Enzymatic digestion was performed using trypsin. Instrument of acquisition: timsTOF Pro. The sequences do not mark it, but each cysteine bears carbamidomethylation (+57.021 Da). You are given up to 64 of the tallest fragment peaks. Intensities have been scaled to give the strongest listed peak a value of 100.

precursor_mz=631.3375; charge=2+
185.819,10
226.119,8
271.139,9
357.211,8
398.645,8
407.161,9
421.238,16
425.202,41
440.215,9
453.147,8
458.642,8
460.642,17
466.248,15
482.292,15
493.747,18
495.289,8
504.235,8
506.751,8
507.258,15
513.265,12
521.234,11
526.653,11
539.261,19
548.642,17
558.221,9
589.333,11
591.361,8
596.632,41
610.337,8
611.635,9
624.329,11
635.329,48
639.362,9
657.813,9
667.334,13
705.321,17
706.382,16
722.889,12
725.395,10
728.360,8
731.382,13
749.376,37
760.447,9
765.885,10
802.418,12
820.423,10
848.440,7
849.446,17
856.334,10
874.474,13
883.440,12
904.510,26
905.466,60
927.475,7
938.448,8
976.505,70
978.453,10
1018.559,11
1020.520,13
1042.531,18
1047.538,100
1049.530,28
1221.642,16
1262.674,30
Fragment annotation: 425.202 [y_3 +DYK]; 635.329 [y_5 +PI]; 749.376 [y_6 +N]; 848.440 [y_7 +V]; 905.466 [y_8 +G]; 976.505 [y_9 +A]; 1047.538 [y_10 +A]; 357.211 [b_4]; 495.289 [b_6-H2O]; 706.382 [b_8-H2O]; 271.139 [int(GVN)]
Rank 1: TLAAGVNPIDYK (confident)
Precursor mass error: -8.7 ppm | Explained intensity: 37% | Precursor neutral mass: 1260.660 Da